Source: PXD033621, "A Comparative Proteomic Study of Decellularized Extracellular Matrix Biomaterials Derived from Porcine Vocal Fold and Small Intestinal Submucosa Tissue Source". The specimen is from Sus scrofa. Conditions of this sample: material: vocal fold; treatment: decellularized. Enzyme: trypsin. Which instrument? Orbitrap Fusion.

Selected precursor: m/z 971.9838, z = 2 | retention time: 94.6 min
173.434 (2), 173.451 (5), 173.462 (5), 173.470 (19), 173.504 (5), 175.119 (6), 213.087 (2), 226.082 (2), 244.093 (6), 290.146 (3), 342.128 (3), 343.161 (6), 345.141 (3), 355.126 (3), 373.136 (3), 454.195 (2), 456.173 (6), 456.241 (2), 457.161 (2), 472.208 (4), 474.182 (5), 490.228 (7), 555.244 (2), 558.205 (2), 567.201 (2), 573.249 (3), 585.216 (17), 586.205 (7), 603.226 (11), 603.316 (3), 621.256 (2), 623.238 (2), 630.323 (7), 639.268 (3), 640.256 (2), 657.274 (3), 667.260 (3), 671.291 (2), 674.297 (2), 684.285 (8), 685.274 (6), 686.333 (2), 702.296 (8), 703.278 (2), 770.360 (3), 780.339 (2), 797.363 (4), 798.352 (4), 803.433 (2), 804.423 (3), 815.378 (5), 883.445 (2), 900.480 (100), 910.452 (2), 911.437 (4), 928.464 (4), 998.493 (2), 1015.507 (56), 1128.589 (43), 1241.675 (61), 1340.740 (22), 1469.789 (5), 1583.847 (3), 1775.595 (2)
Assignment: ETENEVLLDPSLIAEDR
Confidence in the match: 0.99
Other candidates: nothing close
PTMs: none; Chemical formula: C82H135N21O33; Calculated monoisotopic mass: 1941.9531 Da; Mass error: -0.0 ppm; Share of listed intensity explained: 83%; Bond coverage: 12 of 16; Neutral mass: 1941.953 Da; Stretches of unproven order: E1-E3, S11-L12, A14-E15
Explained peaks: 900.480 y8, 1241.675 y11, 1015.507 y9, 1128.589 y10, 1340.740 y12, 585.216 b5-H2O, 603.226 b5, 684.285 b6-H2O, 702.296 b6, 490.228 y4, 586.205 b5-NH3, 343.161 int(NEV), 685.274 b6-NH3, 244.093 int(EN), 175.119 y1, 456.173 b4-H2O, 474.182 b4, 815.378 b7, 1469.789 y13, 797.363 b7-H2O, 911.437 b8-NH3, 472.208 int(ENEV), 928.464 b8, 798.352 b7-NH3, 290.146 y2, 603.316 y5, 342.128 b3-H2O, 345.141 int(TEN), 1583.847 y14, 373.136 int(ENE), 355.126 int(ENE-H2O), 883.445 y8-NH3, 226.082 int(EN-H2O), 674.297 a6, 910.452 b8-H2O, 803.433 y7, 457.161 b4-NH3, 213.087 b2-H2O